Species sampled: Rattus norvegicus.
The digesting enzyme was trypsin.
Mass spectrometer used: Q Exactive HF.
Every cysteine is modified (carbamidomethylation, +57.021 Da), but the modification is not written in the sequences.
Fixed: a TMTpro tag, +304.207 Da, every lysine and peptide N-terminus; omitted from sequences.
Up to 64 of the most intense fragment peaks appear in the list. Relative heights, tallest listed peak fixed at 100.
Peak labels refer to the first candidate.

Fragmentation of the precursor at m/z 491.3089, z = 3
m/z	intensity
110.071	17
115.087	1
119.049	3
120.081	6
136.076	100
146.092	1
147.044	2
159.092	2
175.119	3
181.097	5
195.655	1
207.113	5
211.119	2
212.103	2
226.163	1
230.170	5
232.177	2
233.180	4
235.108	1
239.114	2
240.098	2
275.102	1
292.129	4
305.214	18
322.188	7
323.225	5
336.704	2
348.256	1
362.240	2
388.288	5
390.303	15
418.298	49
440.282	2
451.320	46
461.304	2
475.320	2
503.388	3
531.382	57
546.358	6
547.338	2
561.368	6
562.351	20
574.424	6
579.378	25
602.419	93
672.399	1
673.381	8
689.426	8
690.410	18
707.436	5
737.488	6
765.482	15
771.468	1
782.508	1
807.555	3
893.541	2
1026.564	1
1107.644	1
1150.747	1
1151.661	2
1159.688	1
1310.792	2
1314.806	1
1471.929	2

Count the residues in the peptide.
It contains 7 residues.

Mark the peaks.
451.320 -> y1, 226.163 -> y1++, 579.378 -> y2, 707.436 -> y3, 418.298 -> b1, 531.382 -> b2, 602.419 -> b3, 765.482 -> b4, 893.541 -> b5, 561.368 -> y2-H2O, 562.351 -> y2-NH3, 689.426 -> y3-H2O, 690.410 -> y3-NH3, 390.303 -> a1, 503.388 -> a2, 574.424 -> a3, 737.488 -> a4, 207.113 -> internal AY-CO, 235.108 -> internal AY, 292.129 -> internal YQ, 136.076 -> Y immonium, 305.214 -> tag ion

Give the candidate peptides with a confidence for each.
{"IIAYQQK": 0.98}